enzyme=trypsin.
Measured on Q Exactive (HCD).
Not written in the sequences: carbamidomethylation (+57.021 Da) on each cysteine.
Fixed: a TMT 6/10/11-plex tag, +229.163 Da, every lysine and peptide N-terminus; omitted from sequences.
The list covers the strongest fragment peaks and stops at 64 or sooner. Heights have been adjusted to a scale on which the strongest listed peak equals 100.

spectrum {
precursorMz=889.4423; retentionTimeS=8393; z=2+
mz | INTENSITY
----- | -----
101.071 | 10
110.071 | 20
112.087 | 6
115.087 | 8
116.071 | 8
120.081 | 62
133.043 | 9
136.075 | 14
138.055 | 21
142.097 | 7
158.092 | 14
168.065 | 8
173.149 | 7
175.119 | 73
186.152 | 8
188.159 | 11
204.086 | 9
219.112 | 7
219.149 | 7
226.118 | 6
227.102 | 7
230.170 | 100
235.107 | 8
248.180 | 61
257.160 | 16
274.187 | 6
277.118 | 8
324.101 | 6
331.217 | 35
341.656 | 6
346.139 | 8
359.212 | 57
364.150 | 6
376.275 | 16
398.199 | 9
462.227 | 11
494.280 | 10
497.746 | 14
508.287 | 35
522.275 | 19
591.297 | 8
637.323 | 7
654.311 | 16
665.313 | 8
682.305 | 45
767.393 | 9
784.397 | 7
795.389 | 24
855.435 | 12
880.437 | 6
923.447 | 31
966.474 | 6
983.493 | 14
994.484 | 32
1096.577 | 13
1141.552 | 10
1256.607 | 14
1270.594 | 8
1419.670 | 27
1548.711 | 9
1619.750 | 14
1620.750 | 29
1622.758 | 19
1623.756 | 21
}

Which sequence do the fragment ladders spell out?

Since the precursor at m/z 889.4423 has charge 2+, its neutral mass is 1776.870 Da.

y ions, from the C-terminus, starting at water plus a proton (19.018):
y1 175.119: +156.101 = R
y2 274.187: +99.068 = V
y4 508.287: +234.100 = possibly A + Y, or F + S, or H + P (order not shown)
y5 637.323: +129.036 = E
y6 784.397: +147.074 = F
y7 855.435: +71.038 = A
y8 983.493: +128.058 = Q
y9 1096.577: +113.084 = L/I
y10 1256.607: +160.030 = C(+57.02)
y11 1419.670: +163.063 = Y
Interval from the last y ion to the full peptide (MH+): 358.21 = E with the terminal +229.16

b ladder, starting at 1.007 for a proton, read from the N-terminus:
b1 359.212: +358.205 = E with the terminal +229.16
b2 522.275: +163.063 = Y
b3 682.305: +160.030 = C(+57.02)
b4 795.389: +113.084 = L/I
b5 923.447: +128.058 = Q
b6 994.484: +71.037 = A
b7 1141.552: +147.068 = F
b8 1270.594: +129.042 = E

What the steps support is EYCLQAFE(234.100 Da)VR; they leave the rest open. Read L as L or I.

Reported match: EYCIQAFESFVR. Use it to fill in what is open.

SF accounts for the 234.100 gap (calc. 234.100).
The whole peptide comes to 1776.871 Da, against 1776.870 measured.

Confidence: almost certain
Peak labels: intact tag = 230.170, y1 = 175.119, imm F = 120.081, b1 = 359.212, b3 = 682.305, y4 = 508.287, a1 = 331.217, b6 = 994.484, b5 = 923.447, y11 = 1419.670, b4 = 795.389, b2 = 522.275, a3 = 654.311, y2-17 = 257.160, y10 = 1256.607, y1-17 = 158.092, imm Y = 136.075, y8 = 983.493, y9 = 1096.577, y7 = 855.435, imm Q = 101.071, a2 = 494.280, b7 = 1141.552, imm C(cam) = 133.043, a4 = 767.393, internal FE = 277.118, internal SF = 235.107, b8 = 1270.594, internal FES-18 = 346.139, internal AF = 219.112, y5 = 637.323, y6 = 784.397, imm R-17 = 112.087, parent-18(2+) = 880.437, internal FES = 364.150, internal YC = 324.101, y8-17 = 966.474, y2 = 274.187